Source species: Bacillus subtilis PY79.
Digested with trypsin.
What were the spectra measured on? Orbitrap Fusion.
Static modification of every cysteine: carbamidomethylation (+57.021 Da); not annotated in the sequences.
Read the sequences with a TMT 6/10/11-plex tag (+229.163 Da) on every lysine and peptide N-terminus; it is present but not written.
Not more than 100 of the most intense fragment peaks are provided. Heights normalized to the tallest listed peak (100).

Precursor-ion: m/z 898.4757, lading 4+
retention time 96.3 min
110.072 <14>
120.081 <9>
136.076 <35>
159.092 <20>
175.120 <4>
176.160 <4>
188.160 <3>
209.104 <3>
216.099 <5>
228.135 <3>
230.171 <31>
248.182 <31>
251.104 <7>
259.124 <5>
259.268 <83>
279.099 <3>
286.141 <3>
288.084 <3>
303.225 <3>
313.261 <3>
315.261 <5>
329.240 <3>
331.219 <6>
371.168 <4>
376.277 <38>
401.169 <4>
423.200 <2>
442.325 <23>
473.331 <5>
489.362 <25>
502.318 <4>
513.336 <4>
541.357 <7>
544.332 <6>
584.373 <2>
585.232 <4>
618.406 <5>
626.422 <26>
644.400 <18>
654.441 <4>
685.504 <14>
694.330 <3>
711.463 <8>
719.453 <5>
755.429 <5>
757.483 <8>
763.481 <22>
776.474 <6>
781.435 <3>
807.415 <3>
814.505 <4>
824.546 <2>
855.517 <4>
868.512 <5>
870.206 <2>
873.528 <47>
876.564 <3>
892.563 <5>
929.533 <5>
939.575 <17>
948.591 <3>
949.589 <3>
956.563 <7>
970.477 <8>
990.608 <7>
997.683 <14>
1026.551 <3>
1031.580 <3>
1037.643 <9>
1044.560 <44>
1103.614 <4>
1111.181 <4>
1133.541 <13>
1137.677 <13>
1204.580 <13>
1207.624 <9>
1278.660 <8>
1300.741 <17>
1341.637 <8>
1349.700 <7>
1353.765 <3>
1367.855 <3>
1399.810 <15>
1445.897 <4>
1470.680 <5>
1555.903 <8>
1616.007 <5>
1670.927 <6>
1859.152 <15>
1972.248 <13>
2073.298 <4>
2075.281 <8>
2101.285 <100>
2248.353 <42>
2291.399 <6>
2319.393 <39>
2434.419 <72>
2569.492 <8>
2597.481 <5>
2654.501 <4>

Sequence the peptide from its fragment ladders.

The neutral mass is 3589.874 Da for the 4+ precursor at m/z 898.4757.

The y series is read from the C-terminus and starts from water plus a proton (19.018):
y1 376.277: +357.259 = K(+229.16)
y2 489.362: +113.085 = L/I
y3 626.422: +137.060 = H
y4 763.481: +137.059 = H
y5 876.564: +113.083 = L/I
y6 990.608: +114.044 = N
y7 1137.677: +147.069 = F
y8 1300.741: +163.064 = Y
y9 1399.810: +99.069 = V
y? 1555.903: +156.093 = tentatively R, or G + V, order unknown
y? 1670.927: +115.024 = D
Mass difference, last y ion to MH+: 1919.95 = a stretch that the mass alone does not identify

From the N-terminus, the b series, with one proton (1.007) as its origin:
b2 442.325: +441.318 = tentatively L/I + V, after taking off the terminal +229.16, order unknown
b? 644.400: +202.075 = tentatively A + M, or D + S, order unknown
b? 757.483: +113.083 = L/I
b? 814.505: +57.022 = G
b? 929.533: +115.028 = D
b? 1044.560: +115.027 = D
b? 1207.624: +163.064 = Y
b? 1278.660: +71.036 = A
b? 1349.700: +71.040 = A

Given the precursor mass, the b ion at 1349.700 and the y ion at 1670.927 break bonds that are 571.26 apart: a stretch that the mass alone does not identify

Putting the steps together: {441.318}{202.075}LGDDYAA{571.26}D{156.093}VYFNLHHLK. This is not a full sequence. Mass does not tell L from I, so L stands for either.

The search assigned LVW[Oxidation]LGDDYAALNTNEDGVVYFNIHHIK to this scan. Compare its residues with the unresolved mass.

[TMT6plex]-LV accounts for the 441.318 gap (calc. 441.315).
W[Oxidation] accounts for the 202.075 gap (calc. 202.074).
LNTNE accounts for the 571.26 gap (calc. 571.260).
GV accounts for the 156.093 gap (calc. 156.090).
Total: 3589.861 Da calculated, 3589.874 Da from the precursor.

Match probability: 90%
Matched peaks: 376.28 is y1 +K, 489.36 is y2 +I, 626.42 is y3 +H, 763.48 is y4 +H, 876.56 is y5 +I, 990.61 is y6 +N, 1137.68 is y7 +F, 1300.74 is y8 +Y, 1399.81 is y9 +V, 1555.90 is y11 +GV, 1670.93 is y12 +D, 442.33 is b2 +LV, 644.40 is b3 +W[Oxidation], 757.48 is b4 +L, 814.51 is b5 +G, 929.53 is b6 +D, 1044.56 is b7 +D, 1207.62 is b8 +Y, 1278.66 is b9 +A, 1349.70 is b10 +A, 1026.55 is b7-H2O, 315.26 is a1, 286.14 is internal LGD, 288.08 is internal GDD, 401.17 is internal LGDD, 110.07 is immonium H, 120.08 is immonium F, 136.08 is immonium Y, 159.09 is immonium W, 230.17 is tag ion